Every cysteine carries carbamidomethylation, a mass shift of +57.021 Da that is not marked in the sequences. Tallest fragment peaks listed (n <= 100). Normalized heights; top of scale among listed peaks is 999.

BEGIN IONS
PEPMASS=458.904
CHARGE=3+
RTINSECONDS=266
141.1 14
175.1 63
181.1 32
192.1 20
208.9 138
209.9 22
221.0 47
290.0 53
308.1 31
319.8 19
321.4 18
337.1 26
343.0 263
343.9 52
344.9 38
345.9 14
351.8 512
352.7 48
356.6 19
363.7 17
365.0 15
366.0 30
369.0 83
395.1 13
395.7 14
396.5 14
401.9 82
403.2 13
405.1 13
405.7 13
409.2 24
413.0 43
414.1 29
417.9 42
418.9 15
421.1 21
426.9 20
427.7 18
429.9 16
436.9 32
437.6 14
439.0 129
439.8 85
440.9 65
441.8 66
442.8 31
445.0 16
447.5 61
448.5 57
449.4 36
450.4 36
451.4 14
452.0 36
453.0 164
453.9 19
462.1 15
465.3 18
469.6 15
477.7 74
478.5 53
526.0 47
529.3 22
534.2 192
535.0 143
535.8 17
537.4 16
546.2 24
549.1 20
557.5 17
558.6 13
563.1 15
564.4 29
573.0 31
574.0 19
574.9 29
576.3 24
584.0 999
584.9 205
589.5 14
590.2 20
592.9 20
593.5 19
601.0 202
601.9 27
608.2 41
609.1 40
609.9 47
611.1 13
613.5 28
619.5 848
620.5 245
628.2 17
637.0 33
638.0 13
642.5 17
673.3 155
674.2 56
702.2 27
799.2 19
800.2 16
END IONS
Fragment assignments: 175.1 = y1+, 208.9 = b2+, 308.1 = b3+, 351.8 = y5++, 409.2 = y6++, 421.1 = b4+, 453.0 = parent-H2O+++, 477.7 = y7++, 534.2 = y8++, 584.0 = y9++, 601.0 = b10++, 619.5 = y10++, 673.3 = b6+, 674.2 = b6+ 13C, 702.2 = y5+
Leading candidate: HAVLHDQNRER 99%
Modified residues: none | Molecular formula: C56H91N23O18 | Cleavages seen: 7 of 10 | Stretches of unproven order: Q7-E10

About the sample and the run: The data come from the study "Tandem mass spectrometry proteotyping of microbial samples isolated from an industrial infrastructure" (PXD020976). Cell pellets lysed in LDS buffer with bead-beating, short SDS-PAGE migration, in-gel trypsin digestion, nanoLC C18 gradient, LTQ-Orbitrap XL MS/MS. Peptides were generated by digestion with trypsin. Fragment masses are of low resolution, good to about 0.5 m/z.